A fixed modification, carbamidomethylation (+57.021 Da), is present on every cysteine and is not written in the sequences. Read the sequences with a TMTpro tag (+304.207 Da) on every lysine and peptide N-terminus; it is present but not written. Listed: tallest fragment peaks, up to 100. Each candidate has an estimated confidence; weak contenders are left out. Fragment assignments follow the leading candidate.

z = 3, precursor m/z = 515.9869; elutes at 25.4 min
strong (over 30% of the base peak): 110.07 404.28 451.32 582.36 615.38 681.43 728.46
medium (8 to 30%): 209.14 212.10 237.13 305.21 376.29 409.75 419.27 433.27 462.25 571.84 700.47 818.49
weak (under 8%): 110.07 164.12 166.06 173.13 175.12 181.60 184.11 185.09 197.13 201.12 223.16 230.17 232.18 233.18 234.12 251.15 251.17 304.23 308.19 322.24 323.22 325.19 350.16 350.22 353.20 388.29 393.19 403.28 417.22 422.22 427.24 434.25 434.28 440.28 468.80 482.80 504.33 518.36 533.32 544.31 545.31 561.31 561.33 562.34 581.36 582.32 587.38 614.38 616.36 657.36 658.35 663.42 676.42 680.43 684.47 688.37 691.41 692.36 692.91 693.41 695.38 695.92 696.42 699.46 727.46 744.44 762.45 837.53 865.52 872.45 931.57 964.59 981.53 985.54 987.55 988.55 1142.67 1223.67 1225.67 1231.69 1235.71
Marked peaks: y1 +K 451.32, y2 +M 582.36, y3 +V 681.43, y4 +H 818.49, y4++ 409.75, y5 +L 931.57, y7 +PN 1142.67, y7++ 571.84, b1 +V 404.28, b3 +PN 615.38, b4 +L 728.46, b5 +H 865.52, b5++ 433.27, b6 +V 964.59, b6++ 482.80, y3-H2O 663.42, a1 376.29, a3 587.38, a4 700.47, a5 837.53, int PN-CO 184.11, int HV-CO 209.14, int PN 212.10, int LH-CO 223.16, int HV 237.13, int LH 251.15, int PNL 325.19, int LHV 350.22, int PNLH 462.25, int PNLHV 561.31, int PNLHVM 692.36, H immonium 110.07, tag ion 305.21
Putative peptide: VPNLHVMK
ID confidence: 99%
Other candidates: n/a
Modifications: only the fixed ones
Molecular formula: C58[13C]14H122N14[15N]4O16S
Calculated monoisotopic mass: 1544.9358 Da
Share of listed intensity explained: 81%
Bond coverage: 6 of 7
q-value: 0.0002
Termini: one end was not made by the enzyme

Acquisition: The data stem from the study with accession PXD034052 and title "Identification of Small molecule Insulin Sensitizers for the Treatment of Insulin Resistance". Species sampled: Mus musculus. Enzyme: trypsin. Which instrument and fragmentation? Orbitrap Eclipse and HCD.